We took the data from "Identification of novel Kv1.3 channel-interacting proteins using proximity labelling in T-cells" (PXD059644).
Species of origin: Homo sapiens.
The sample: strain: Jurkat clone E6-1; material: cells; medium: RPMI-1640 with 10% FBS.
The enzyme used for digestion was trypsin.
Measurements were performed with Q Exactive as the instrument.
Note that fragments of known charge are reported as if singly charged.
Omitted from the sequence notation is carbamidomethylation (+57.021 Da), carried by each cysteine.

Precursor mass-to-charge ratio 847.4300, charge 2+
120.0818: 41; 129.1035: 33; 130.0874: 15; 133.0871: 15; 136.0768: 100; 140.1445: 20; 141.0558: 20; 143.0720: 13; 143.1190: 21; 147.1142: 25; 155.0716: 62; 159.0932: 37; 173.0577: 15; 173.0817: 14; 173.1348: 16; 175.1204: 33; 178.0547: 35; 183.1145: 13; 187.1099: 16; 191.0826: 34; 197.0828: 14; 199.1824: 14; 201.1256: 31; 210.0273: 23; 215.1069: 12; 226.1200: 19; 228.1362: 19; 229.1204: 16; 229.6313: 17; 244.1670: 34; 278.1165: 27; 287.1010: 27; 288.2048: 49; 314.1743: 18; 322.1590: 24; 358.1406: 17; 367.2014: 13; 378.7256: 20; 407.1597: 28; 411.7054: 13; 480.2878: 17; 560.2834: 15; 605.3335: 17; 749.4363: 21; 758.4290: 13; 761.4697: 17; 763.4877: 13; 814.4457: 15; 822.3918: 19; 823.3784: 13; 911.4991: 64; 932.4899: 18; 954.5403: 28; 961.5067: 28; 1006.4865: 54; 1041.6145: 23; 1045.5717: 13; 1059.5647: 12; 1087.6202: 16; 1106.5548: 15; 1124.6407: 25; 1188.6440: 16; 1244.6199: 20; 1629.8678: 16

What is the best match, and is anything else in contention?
{"YNEVM[Oxidation]ATYLLLGYK": "99%"}

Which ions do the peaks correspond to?
129.1035 is y1-H2O, 130.0874 is y1-NH3, 136.0768 is imm(Y), 147.1142 is y1, 278.1165 is b2, 367.2014 is y3, 407.1597 is b3, 480.2878 is y4, 1041.6145 is y9, 1124.6407 is y10-CH4SO, 1188.6440 is y10

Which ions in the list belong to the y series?
y1, y3, y4, y9 and y10.

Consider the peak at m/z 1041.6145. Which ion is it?
m/z: 1041.6145 | Ion: y9 | Description: the last 9 residues (ATYLLLGYK), charge 1+